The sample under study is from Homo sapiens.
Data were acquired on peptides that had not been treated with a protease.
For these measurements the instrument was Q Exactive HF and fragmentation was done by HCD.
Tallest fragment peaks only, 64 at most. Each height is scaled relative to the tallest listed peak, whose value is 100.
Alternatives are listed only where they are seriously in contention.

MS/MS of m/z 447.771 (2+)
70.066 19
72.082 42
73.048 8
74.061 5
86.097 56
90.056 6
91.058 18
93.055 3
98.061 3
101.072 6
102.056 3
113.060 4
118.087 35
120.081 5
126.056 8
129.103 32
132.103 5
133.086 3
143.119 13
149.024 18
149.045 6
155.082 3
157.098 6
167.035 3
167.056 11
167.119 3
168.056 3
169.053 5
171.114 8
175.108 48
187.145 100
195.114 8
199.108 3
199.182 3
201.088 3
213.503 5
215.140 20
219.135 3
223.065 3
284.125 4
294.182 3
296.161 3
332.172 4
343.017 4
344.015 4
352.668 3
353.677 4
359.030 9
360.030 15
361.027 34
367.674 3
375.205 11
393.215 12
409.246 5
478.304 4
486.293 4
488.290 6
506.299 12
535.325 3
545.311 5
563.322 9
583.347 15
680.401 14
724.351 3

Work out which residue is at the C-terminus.
Valine (V).

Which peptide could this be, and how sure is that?
TIPPPTLGV [confident, 98%]

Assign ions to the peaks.
y1 at 118.087, y2 at 175.108, y5 at 486.293, y6 at 583.347, y7 at 680.401, b2 at 215.140, b4 at 409.246, b5 at 506.299, y2-H2O at 157.098, b3-H2O at 294.182, b5-H2O at 488.290, a1 at 74.061, a2 at 187.145, a5 at 478.304, internal-LG-CO at 143.119, internal-PP-CO at 167.119, internal-LG at 171.114, internal-PP at 195.114, internal-PT at 199.108, internal-PPT at 296.161, internal-PPPT at 393.215, internal-PPPTLG at 563.322, imm P at 70.066, imm V at 72.082, imm L/I at 86.097

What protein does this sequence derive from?
Terminal nucleotidyltransferase 4A (TENT4A, Q5XG87), residues 677 to 685.

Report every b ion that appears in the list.
b2, b4 and b5.

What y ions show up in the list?
y1, y2, y5, y6 and y7.

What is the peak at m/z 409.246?
The peak at m/z 409.246 belongs to b4, i.e. the first 4 residues (TIPP), charge 1+.